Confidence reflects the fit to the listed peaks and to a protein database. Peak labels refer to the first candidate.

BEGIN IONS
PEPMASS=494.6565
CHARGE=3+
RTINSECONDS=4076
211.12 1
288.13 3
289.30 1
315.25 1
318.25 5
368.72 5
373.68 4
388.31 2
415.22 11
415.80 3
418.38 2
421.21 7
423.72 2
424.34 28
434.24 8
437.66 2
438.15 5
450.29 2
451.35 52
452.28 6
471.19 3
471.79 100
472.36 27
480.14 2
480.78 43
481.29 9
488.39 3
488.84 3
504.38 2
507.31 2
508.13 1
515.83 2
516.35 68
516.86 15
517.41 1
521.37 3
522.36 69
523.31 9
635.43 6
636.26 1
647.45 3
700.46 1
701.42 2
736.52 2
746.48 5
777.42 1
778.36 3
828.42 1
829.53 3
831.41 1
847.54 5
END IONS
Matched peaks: [(318.25, "y3(2+)"), (368.72, "y4(2+)"), (373.68, "b4(2+)"), (415.22, "b5-H2O(2+)"), (424.34, "b5(2+)"), (451.35, "y1"), (452.28, "y1 isotope"), (471.79, "b6-H2O(2+)"), (480.78, "b6(2+)"), (507.31, "b7-H2O(2+)"), (516.35, "b7(2+)"), (522.36, "y2"), (523.31, "y2 isotope"), (635.43, "y3"), (636.26, "y3 isotope"), (647.45, "b3"), (736.52, "y4"), (746.48, "b4"), (829.53, "b5-H2O"), (847.54, "b5")]
Plausible peptides:
1) (+304.21)-LTQVTLAK(+304.21) | 99%
Mods: a TMTpro tag on the N-terminus and a TMTpro tag on K8
Calculated mass: 1480.9474 Da
Mass error: +0.2 ppm
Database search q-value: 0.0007
Order not shown by the fragments: L1-Q3

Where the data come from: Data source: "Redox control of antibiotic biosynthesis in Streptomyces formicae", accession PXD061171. The sample material stems from Streptomyces formicae. Sample details: material: whole-cell biomass; medium: SFM agar; time: 5 days growth. Digest: trypsin. The measurements used Orbitrap Eclipse as the mass spectrometer and CID for fragmentation. Fragment m/z values are accurate only to about 0.5.